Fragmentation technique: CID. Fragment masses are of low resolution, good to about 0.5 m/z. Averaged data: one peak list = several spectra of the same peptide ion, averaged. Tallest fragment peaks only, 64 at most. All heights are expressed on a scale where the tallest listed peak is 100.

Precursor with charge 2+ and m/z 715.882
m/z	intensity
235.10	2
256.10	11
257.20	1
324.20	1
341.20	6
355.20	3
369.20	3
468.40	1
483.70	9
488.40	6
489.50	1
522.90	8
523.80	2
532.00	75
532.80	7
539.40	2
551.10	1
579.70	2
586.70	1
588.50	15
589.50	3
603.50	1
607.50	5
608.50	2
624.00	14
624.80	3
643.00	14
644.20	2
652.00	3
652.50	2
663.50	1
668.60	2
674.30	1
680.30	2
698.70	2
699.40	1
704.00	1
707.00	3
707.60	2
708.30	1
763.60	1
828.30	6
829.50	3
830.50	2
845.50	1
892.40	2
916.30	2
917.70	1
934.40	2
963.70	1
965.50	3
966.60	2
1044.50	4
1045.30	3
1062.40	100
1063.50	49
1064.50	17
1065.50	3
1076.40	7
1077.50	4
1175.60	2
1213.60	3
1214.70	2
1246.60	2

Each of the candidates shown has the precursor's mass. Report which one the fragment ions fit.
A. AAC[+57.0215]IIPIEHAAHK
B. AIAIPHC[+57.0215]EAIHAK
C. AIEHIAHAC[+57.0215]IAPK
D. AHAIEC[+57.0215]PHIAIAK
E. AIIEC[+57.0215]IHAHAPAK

AIAIPHC[+57.0215]EAIHAK, choice B.

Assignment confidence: very high
Fragment ions:
ion	m/z
b3+	256.10
a4+	341.20
y3+	355.20
b4+	369.20
y8++	483.70
y9++	532.00
y5+	539.40
y10++	588.50
y11++	624.00
b12++	643.00
prec-H2O++	707.00
y7+	828.30
b8+	892.40
y8+	965.50
y8+ isotope	966.60
y9-H2O+	1044.50
y9-H2O+ isotope	1045.30
y9+	1062.40
y9+ isotope	1063.50
b10+	1076.40
b10+ isotope	1077.50
b11+	1213.60
b11+ isotope	1214.70